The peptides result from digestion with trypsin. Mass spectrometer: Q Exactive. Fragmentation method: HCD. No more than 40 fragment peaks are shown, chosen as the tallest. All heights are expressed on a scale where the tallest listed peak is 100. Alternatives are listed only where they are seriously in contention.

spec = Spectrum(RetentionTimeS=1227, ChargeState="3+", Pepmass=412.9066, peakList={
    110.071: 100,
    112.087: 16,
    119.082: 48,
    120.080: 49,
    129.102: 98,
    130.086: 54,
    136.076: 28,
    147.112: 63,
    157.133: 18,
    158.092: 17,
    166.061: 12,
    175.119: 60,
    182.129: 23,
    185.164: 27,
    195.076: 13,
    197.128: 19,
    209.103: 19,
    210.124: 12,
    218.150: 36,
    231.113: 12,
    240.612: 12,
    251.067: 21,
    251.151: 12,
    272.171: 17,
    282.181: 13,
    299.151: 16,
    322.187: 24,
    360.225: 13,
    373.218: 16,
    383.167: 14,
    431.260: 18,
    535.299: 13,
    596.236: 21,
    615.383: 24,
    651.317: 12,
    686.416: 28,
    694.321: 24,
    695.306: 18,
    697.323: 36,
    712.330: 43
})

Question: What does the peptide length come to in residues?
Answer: 13 residues long.

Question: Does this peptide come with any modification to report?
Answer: None.

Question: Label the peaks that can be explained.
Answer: 147.112 y1+; 218.150 y2+; 360.225 y4+; 431.260 y5+; 615.383 y7+; 686.416 y8+; 129.102 y1-H2O+; 130.086 y1-NH3+; 322.187 AIH internal; 110.071 immonium H

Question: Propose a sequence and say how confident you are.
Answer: TQAIHAALAAAAK (firm)

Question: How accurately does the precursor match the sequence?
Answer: The theoretical m/z is 412.9068, which gives an error of -0.5 ppm.

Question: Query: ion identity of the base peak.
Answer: The ion immonium H gives the peak at m/z 110.071; it corresponds to the immonium ion of histidine.